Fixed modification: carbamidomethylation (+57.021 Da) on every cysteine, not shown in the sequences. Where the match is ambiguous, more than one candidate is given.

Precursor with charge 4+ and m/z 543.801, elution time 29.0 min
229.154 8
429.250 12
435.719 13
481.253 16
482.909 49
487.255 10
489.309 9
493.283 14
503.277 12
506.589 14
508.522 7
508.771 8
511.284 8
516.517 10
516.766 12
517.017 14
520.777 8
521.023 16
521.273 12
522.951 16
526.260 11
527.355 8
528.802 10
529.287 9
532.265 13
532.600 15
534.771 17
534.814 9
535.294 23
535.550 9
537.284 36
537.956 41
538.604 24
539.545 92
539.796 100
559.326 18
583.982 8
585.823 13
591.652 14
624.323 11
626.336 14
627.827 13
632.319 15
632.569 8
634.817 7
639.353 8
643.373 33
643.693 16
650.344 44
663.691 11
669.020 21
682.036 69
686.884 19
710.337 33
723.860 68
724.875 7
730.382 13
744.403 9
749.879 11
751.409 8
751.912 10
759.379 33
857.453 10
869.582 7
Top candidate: KDSRAIESPAPGIVARRSVY - favoured
Observed mass: 2171.175 Da
Peaks accounted for:
- y12+++, 429.250
- b8-NH3++, 435.719
- b4, 487.255
- parent-NH3++++, 539.545
- parent-NH3++++ M+1, 539.796
- y10++, 559.326
- y12++, 643.373
- y18+++, 643.693
- y19+++, 682.036
- y13++, 686.884
- y6, 751.409

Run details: Organism(s): Chlamydomonas reinhardtii. Enzyme: chymotrypsin. Instrument and fragmentation method: Orbitrap Fusion Lumos, CID.